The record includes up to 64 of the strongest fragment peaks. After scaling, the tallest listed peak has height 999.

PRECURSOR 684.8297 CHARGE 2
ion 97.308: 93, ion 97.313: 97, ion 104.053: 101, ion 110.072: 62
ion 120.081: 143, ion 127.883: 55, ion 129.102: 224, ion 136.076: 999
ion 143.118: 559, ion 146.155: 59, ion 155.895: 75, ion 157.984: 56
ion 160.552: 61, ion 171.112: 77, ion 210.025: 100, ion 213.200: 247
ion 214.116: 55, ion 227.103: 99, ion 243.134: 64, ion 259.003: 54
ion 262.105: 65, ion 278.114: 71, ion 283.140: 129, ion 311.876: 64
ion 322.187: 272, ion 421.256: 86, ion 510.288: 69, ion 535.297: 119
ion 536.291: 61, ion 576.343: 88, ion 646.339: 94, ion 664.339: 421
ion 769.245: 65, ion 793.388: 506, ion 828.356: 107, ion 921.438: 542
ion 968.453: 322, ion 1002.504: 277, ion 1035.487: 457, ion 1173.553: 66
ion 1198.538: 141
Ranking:
1. GIYNQEENVRF [99%]
Formula: C60H89N17O20
Monoisotopic mass: 1367.6470 Da
Error: -1.6 ppm
Bond coverage: 8 of 10
Residues the ladder does not order: G1-I2, R10-F11
Explained peaks:
y2	322.187
y3	421.256
y4	535.297
y5	664.339
y6	793.388
y7	921.438
y8	1035.487
y9	1198.538
b2	171.112
a2	143.118
int. NV	214.116
int. YN	278.114
imm. F	120.081
imm. Y	136.076

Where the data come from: Taxonomy: Homo sapiens. Sample details: material: lung tissue; clinical group: adjacent non-malignant lung tissue; method: nanoLC-MS/MS, Q Exactive Plus, data-dependent, label-free. Tandem mass spectra were obtained by HCD.